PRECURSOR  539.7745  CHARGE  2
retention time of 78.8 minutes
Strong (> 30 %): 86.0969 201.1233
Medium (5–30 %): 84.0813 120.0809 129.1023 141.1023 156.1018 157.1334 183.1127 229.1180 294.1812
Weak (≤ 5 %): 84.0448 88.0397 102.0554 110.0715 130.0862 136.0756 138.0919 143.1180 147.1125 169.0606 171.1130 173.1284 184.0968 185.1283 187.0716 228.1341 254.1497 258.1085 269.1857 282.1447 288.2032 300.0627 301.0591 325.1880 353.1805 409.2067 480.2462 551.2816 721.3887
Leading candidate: DIEGLAADFK
Confidence in the match: 0.99
Also possible: none close
Mods: none | Chemical formula: C48H75N11O17 | Error: +0.2 ppm | From protein: Histidine ammonia-lyase (hutH, A0A0B6AVK9) | Residues: 482-491 | Observed mass: 1077.534 Da | Stretches of unproven order: D1-I2, G4-L5
Ions assigned: 84.04 is immonium E-H2O; 84.08 is immonium K-NH3; 86.10 is immonium L/I; 88.04 is a1; 102.06 is immonium E; 120.08 is immonium F; 129.10 is y1-H2O; 130.09 is y1-NH3; 143.12 is internal-GL-CO; 147.11 is y1; 157.13 is internal-LA-CO; 169.06 is internal-EG-H2O; 171.11 is internal-GL; 185.13 is internal-LA; 187.07 is internal-EG; 201.12 is a2; 229.12 is b2; 258.11 is internal-AAD; 294.18 is y2; 409.21 is y3; 480.25 is y4; 551.28 is y5; 721.39 is y7

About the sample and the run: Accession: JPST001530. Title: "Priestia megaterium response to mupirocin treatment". Species: Priestia megaterium NBRC 15308 = ATCC 14581. Sample details: strain: NBRC 15308 (ATCC 14581). Proteins were proteolysed with trypsin. Which instrument? Q Exactive.